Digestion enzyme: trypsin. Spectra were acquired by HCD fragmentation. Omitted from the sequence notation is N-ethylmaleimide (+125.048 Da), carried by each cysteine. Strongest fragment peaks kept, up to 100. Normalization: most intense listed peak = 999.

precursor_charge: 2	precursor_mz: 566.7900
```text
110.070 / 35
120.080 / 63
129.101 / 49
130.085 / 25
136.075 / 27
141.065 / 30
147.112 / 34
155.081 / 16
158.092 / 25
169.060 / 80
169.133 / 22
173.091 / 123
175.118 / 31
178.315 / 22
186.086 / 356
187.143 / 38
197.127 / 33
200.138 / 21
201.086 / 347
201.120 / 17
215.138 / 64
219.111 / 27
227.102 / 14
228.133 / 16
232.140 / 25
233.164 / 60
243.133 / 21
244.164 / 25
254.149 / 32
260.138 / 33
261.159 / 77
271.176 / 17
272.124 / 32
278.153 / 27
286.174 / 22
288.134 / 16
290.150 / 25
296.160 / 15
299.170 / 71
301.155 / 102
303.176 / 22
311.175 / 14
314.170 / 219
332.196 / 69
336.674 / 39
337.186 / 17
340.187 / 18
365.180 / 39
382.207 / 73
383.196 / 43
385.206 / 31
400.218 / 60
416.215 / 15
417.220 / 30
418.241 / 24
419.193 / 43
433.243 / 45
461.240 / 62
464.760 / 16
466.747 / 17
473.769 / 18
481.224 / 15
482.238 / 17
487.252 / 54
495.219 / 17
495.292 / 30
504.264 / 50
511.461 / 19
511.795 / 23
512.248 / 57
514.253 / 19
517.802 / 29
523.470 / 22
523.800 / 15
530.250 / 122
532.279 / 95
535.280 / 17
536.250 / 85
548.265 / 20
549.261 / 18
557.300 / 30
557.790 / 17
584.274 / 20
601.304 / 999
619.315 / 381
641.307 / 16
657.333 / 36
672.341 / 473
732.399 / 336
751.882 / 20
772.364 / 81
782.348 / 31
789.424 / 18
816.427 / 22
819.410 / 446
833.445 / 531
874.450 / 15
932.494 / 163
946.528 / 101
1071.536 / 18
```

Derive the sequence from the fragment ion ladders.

The uncharged mass of the precursor at m/z 566.7900 (2+) is 1131.565 Da.

Reading from the C-terminal end, the y series starts at water plus a proton (19.018):
y1 175.118: +156.100 = R
y2 303.176: +128.058 = Q
y? 417.220: +114.044 = a mass that would fit N, or G + G
y? 601.304: +184.084 = a gap (could be P + S, in either order)
y? 672.341: +71.037 = A
y? 819.410: +147.069 = F
y? 932.494: +113.084 = L/I
The whole peptide (MH+) lies 200.08 above the last y ion, matching a gap (could be A + E, in either order)

b ions, from the N-terminus, starting at a proton (1.007):
b2 201.086: +200.079 = a gap (could be A + E, in either order)
b3 314.170: +113.084 = L/I
b4 461.240: +147.070 = F
b5 532.279: +71.039 = A

Putting the steps together: (200.079 Da)LFA(184.084 Da)(114.044 Da)QR. This is not a full sequence. Each L may be isoleucine.

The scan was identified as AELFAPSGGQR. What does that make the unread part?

200.079 = AE (calculated 200.080)
184.084 = PS (calculated 184.085)
114.044 = GG (calculated 114.043)
Total: 1131.567 Da calculated, 1131.565 Da from the precursor.

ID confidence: almost certain
Peak annotations:
imm. F 120.08
y1-NH3 158.09
a2 173.09
y1 175.12
b2 201.09
int(EL-CO) 215.14
int(FA) 219.11
int(LF-CO) 233.16
int(EL) 243.13
int(LF) 261.16
a3 286.17
b3-H2O 296.16
y6^2+ 301.16
y2 303.18
b3 314.17
int(LFA) 332.20
y7^2+ 336.67
y4 417.22
a4 433.24
b4 461.24
y9^2+ 466.75
b5 532.28
precursor-H2O^2+ 557.79
y6-NH3 584.27
y6 601.30
y7 672.34
y8 819.41
y9 932.49
Looks chimeric with: ANITISNSVGR (2+), giving b2 186.09, y2 232.14, b3 299.17, b4 400.22, y4 418.24, y6 619.32, y7 732.40, y8 833.45, y9 946.53